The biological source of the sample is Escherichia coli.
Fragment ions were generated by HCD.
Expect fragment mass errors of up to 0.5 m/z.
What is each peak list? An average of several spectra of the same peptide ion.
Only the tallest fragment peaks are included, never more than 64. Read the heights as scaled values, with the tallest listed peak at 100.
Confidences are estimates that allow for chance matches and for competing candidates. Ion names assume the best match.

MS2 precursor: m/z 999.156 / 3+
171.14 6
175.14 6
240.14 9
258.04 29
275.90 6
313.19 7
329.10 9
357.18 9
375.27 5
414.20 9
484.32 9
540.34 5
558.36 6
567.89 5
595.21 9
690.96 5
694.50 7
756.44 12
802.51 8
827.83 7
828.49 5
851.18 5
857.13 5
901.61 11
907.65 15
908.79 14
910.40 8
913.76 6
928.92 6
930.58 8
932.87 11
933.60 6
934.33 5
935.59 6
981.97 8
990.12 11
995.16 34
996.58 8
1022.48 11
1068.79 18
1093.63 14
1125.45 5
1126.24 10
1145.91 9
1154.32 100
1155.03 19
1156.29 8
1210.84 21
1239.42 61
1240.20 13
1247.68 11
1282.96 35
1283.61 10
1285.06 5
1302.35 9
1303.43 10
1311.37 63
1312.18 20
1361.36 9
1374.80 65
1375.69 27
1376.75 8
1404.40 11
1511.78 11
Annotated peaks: 171.14 is b2-H2O, 175.14 is y1, 357.18 is b4-H2O, 375.27 is b4, 414.20 is b5-H2O or y4-H2O, 558.36 is b7-H2O, 595.21 is y5, 694.50 is y6, 756.44 is y14++, 802.51 is b16-H2O++, 851.18 is b17-H2O++, 907.65 is y8, 913.76 is y17++, 995.16 is y18++, 1022.48 is y9, 1068.79 is y19++, 1093.63 is y10, 1154.32 is y21++, 1210.84 is y22++, 1239.42 is y23++, 1282.96 is y24++ or b25++, 1302.35 is y25-H2O++, 1311.37 is y25++, 1374.80 is y13, 1375.69 is y13 13C, 1404.40 is y27++, 1511.78 is y14
Match: STSVGSGIGNFYSNLHPALADNVVYAADR (high)
Modified residues: none | Formula: C131H199N37O44 | Intensity explained: 63% | Species: Escherichia coli